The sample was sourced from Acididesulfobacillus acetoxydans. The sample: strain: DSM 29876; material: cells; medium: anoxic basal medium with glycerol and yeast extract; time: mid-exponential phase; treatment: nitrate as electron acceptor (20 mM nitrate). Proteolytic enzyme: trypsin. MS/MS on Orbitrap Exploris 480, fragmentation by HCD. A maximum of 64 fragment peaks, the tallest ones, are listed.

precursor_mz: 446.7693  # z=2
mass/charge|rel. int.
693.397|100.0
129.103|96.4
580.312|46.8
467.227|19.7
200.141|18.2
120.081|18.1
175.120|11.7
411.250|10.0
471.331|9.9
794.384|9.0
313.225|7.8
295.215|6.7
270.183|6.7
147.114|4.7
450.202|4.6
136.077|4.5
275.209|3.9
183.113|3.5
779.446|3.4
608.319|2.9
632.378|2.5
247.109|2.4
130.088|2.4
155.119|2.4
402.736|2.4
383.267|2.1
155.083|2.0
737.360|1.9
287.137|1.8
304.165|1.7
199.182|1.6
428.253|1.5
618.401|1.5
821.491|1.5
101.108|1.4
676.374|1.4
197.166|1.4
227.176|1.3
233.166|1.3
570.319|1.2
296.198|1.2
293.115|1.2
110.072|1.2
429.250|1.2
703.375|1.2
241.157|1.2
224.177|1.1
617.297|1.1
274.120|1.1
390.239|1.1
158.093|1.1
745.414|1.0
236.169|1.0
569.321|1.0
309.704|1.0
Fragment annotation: 693.397: y5+; 580.312: y4+; 467.227: y3+; 200.141: b2+; 175.120: y1+; 411.250: y6++; 313.225: b3+; 295.215: b3-H2O+; 450.202: y3-NH3+; 136.077: imm(Y); 183.113: b2-NH3+; 402.736: y6-NH3++; 287.137: y2-NH3+; 304.165: y2+; 199.182: internal-LI-CO; 821.491: y6+; 101.108: imm(K); 676.374: y5-NH3+; 227.176: internal-LI; 296.198: b3-NH3+; 293.115: internal-YE; 390.239: internal-LIY; 158.093: y1-NH3+
Proposed peptide: AKLIYER
Match confidence: 0.99
Molecular formula: C41H69N11O11
Calculated monoisotopic mass: 891.5178 Da
Precursor mass error: +7.0 ppm
Share of listed intensity explained: 57%